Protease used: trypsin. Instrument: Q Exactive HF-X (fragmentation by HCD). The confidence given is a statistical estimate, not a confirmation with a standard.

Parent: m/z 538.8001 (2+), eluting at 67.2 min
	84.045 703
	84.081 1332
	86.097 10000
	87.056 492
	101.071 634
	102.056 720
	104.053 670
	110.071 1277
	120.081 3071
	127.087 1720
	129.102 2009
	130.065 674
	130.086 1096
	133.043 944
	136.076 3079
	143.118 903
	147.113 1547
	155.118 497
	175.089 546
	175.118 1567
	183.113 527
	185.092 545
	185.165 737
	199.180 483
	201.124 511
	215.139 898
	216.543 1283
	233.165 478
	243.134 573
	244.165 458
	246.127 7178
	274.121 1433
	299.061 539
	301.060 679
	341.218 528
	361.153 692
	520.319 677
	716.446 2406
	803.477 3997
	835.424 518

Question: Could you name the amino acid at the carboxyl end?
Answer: Arginine (R).

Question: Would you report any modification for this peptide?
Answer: Yes, carbamidomethylation on C1.

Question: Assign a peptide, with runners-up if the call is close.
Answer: C(+57.02)ISPVVVFR
Assignment confidence: very high, 98%

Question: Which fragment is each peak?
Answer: {"imm(L/I)": 86.097, "imm(F)": 120.081, "a1": 133.043, "y1": 175.118, "int(IS-H2O)": 183.113, "int(SP)": 185.092, "int(IS)": 201.124, "a2": 246.127, "b2": 274.121, "b3": 361.153, "y4": 520.319, "y6": 716.446, "y7": 803.477}

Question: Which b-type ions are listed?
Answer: b2 and b3.

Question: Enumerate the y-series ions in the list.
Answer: y1, y4, y6 and y7.

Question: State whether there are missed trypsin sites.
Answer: No missed cleavages.